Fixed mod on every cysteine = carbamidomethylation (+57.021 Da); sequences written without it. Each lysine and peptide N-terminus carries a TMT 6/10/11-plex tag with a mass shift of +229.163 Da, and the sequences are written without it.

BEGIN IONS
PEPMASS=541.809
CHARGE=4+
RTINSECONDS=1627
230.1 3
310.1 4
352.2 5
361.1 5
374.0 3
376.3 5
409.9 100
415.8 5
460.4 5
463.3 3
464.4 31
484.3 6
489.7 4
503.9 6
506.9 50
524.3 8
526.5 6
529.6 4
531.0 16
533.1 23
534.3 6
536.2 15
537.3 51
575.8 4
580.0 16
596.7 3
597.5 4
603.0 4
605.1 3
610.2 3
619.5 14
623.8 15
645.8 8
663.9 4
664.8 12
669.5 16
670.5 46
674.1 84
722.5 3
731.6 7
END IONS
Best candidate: RTSEDTSSGSPPKK
Reliability: 99%
Mods: only the fixed ones
Formula: C83[13C]12H161N22[15N]3O31
Calculated mass: 2163.2104 Da
Bond coverage: 9 of 13
Protein's organism: Mus musculus
Neutral mass: 2163.207 Da
Order taken from the database: R1-S3, P11-K13
Peak annotations: 409.9 = b5++ | 674.1 = y9++ | 537.3 = precursor-H2O++++ | 464.4 = y4++ | 580.0 = y7++ | 531.0 = y11+++ | 536.2 = y6++ | 623.8 = y8++ | 619.5 = b10++ | 731.6 = y10++ | 503.9 = b7++ | 376.3 = y1 | 575.8 = b9++

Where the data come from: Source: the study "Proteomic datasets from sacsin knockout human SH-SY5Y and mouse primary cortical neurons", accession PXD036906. Species sampled: Mus musculus. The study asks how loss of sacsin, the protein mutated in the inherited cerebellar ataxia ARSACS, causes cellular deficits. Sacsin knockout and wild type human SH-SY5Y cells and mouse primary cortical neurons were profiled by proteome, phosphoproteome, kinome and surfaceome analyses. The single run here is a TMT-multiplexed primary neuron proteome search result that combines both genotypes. Protease used: trypsin. Tandem mass spectra were obtained by CID. Fragment m/z values are accurate only to about 0.5.